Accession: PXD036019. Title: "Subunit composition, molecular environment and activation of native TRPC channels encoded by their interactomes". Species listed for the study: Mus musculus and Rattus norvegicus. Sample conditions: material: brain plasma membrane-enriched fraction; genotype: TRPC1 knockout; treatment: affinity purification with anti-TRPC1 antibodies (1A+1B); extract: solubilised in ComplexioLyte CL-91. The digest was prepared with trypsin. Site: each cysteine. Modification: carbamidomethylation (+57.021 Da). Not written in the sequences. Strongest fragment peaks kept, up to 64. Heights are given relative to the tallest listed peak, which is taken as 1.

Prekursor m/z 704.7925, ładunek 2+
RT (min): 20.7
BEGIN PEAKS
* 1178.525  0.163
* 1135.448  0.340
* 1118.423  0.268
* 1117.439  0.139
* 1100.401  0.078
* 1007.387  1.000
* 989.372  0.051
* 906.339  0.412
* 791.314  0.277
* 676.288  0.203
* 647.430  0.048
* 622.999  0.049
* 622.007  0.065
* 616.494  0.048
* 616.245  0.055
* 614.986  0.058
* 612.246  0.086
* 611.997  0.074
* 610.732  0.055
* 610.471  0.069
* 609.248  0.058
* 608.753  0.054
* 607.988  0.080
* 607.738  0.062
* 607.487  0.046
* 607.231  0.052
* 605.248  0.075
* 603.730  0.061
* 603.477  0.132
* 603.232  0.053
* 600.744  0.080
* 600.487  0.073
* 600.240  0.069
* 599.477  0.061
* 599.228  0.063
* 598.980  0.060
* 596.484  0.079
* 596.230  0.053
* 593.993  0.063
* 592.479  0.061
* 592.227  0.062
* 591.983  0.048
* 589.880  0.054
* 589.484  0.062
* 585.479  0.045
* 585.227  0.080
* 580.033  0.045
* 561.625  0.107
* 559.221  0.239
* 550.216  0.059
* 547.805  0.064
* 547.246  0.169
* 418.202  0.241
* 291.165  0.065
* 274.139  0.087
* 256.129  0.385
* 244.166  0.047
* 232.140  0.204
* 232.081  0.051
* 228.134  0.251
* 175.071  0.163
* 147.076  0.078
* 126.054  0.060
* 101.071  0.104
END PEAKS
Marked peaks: 101.071 imm Q; 147.076 a2; 175.071 b2; 228.134 int VQ; 232.140 y2; 256.129 b3-H2O; 274.139 b3; 418.202 y4; 547.246 y5; 559.221 y10-H2O^2; 608.753 y11-H2O^2; 609.248 y11-NH3^2; 676.288 y6; 791.314 y7; 906.339 y8; 989.372 y9-H2O; 1007.387 y9; 1117.439 y10-H2O; 1118.423 y10-NH3; 1135.448 y10
Top hit: SSVQTDDEEGEGR
Confidence: 99%
Next best: none found
Mods: none
Calculated monoisotopic mass: 1407.5750 Da
Matched intensity: 62%
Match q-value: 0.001
Neutral mass: 1407.570 Da